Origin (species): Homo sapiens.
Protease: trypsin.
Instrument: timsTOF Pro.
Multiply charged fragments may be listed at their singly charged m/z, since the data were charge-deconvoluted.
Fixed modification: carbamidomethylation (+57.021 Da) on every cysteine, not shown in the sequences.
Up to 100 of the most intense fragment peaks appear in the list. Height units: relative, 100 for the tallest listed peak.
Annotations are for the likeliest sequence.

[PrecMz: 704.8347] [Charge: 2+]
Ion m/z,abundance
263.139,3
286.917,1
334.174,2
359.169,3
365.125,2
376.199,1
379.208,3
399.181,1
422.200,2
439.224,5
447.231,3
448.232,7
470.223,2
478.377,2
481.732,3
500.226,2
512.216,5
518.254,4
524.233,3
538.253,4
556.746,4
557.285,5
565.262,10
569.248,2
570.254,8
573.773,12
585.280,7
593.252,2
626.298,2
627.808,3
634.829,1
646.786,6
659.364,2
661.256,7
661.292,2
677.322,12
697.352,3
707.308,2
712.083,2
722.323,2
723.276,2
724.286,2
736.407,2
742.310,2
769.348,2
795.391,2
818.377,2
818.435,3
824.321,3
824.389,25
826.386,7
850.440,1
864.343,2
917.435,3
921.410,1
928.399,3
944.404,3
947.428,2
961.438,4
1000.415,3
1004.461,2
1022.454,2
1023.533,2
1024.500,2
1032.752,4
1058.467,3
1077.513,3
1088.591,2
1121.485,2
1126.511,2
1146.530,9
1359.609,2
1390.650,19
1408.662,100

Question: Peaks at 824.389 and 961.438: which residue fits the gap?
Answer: gap=137.049; residue=histidine (H); residue mass=137.059

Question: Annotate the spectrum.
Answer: {"prec": 1408.662, "y8": 824.389, "y7": 677.322, "y11^2": 573.773, "b11-H2O^2": 565.262, "y11": 1146.530, "b5": 585.280, "y12-NH3^2": 646.786, "a5": 557.285, "y10^2": 538.253, "y9": 961.438, "y5": 447.231, "y10-NH3": 1058.467, "b2": 263.139, "y4-NH3": 359.169, "NHFT internal": 500.226, "b3": 334.174, "NHF internal": 399.181, "y4": 376.199}

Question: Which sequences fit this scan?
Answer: VYANHFTEAGGSR
Estimated confidence: 0.99

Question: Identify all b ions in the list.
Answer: b2, b3 and b5.